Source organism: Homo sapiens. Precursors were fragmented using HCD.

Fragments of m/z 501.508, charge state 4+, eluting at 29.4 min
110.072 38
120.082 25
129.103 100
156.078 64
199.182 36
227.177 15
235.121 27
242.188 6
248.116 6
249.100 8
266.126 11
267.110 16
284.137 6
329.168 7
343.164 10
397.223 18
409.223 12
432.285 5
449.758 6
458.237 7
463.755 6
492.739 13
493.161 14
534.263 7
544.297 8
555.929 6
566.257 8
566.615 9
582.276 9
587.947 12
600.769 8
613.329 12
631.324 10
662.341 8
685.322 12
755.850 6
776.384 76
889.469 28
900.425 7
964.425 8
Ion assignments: imm H at 110.072, imm F at 120.082, y1 at 156.078, b2 at 242.188, y2-H2O at 266.126, y2-NH3 at 267.110, y2 at 284.137, y3 at 397.223, b11+++ at 409.223, b12+++ at 458.237, b8++ at 463.755, y4 at 544.297, y15+++ at 587.947, b11++ at 613.329, y5 at 631.324, PHQGQH internal at 685.322, y13-NH3++ at 755.850, y8-CH4SO at 900.425, y8 at 964.425
Peptide call: IKPHQGQHIGEM[Oxidation]SFLQH - 99%
Calculated monoisotopic mass: 2001.9843 Da
Backbone bonds with an ion: 9 of 16
Protein: Vascular endothelial growth factor A, long form (VEGFA, P15692)
Position in protein: 289-305
Species: Homo sapiens
Order not shown by the fragments: I1-K2, P3-H8, G10-E11